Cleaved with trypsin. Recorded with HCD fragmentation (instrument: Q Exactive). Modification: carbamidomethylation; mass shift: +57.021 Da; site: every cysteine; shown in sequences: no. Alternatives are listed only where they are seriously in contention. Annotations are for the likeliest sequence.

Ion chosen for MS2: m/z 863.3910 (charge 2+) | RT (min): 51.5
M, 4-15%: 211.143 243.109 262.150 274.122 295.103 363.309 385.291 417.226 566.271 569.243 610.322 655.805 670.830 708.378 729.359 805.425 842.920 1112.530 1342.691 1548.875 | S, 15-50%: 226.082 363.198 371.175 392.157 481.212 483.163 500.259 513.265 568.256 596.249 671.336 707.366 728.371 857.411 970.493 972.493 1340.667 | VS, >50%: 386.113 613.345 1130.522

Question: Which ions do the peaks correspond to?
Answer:
262.150 y2+ +SR
363.198 y3+ +T
500.259 y4+ +H
613.345 y5+ +I
728.371 y6+ +D
857.411 y7+ +E
970.493 y8+ +L
1130.522 y9+ +C
1340.667 y11+ +PI
670.830 y11++
226.082 b2+ +[-17.0265]-QN
386.113 b3+ +C
483.163 b4+ +P
596.249 b5+ +I
1112.530 y9-H2O+
568.256 a5+
211.143 int PI
274.122 int IC
371.175 int CPI

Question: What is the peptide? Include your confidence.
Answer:
* [-17.0265]-QNCPICLEDIHTSR (prob. 0.99)

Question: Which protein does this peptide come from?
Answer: RING finger and CHY zinc finger domain-containing protein 1 (RCHY1, Q96PM5), residues 143 to 156.

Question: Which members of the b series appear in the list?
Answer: b2, b3, b4 and b5.